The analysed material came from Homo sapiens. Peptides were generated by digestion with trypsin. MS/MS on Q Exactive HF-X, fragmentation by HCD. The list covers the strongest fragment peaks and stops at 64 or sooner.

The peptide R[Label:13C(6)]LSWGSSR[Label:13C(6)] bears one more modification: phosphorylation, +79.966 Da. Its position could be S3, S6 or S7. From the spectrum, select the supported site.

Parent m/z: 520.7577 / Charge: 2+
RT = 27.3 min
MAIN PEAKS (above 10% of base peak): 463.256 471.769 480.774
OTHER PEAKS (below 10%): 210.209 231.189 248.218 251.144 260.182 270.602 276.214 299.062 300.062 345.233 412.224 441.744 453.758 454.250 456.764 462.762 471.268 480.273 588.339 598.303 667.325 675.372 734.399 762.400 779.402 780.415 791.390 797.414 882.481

The assignment to S3 agrees with y4 at 412.224 and y5 at 598.303, while the assignment to S6 does not. With the modification on S3 there is a fit to y4 at 412.224 and y5 at 598.303; with it on S7 there is not. S3 carries the modification: R[Label:13C(6)]LS[Phospho]WGSSR[Label:13C(6)].

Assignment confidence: 99%
Interpreted peaks: 248.218 = a2, 251.144 = y2-NH3, 276.214 = b2, 345.233 = b3-H3PO4, 412.224 = y4, 471.769 = p-H3PO4(2+), 588.339 = b5-H3PO4, 598.303 = y5, 667.325 = y6-H3PO4, 675.372 = b6-H3PO4, 762.400 = b7-H3PO4, 780.415 = y7-H3PO4